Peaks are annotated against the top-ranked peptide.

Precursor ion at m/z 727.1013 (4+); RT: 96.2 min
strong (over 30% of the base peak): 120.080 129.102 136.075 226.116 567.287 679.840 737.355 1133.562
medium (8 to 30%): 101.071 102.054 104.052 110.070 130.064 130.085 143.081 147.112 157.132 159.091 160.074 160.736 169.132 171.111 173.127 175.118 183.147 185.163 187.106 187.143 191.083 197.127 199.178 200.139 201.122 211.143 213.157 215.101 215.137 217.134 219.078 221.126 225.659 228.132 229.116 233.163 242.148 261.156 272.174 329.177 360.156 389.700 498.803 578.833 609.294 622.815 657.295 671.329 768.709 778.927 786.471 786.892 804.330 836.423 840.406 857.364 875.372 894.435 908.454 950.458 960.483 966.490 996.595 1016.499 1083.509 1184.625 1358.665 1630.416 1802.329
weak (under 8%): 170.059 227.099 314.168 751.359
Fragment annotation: 175.118 [y1] | 609.294 [y5] | 908.454 [y7] | 1133.562 [y9] | 567.287 [y9^2] | 1358.665 [y11] | 679.840 [y11^2] | 737.355 [y12^2] | 786.892 [y13^2] | 836.423 [y14^2] | 219.078 [b2] | 804.330 [b7] | 875.372 [b8] | 671.329 [y11-NH3^2] | 657.295 [b6-H2O] | 857.364 [b8-H2O] | 191.083 [a2] | 314.168 [internal-LEA] | 360.156 [internal-MLD] | 101.071 [immonium Q] | 102.054 [immonium E] | 104.052 [immonium M]
Candidates, best first:
  SMVDELEAMLDVVDPQPQGK[GG]SLSM[Oxidation]R (prob. 90%)
Modified residues: a diglycine remnant of ubiquitin on K20 and oxidation on M24; Formula: C120H201N33O44S3; Precursor mass error: +3.2 ppm; Intensity explained: 34%; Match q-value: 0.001; Order not shown by the fragments: S1-M2, V3-E7, M9-D11, P15-Q16, P17-Q18, G19-K20, S21-M24

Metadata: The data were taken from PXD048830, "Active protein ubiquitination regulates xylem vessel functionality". Organism(s): Arabidopsis thaliana. Protease used: trypsin. Peptides were fragmented with HCD and the spectra were recorded on Q Exactive Plus.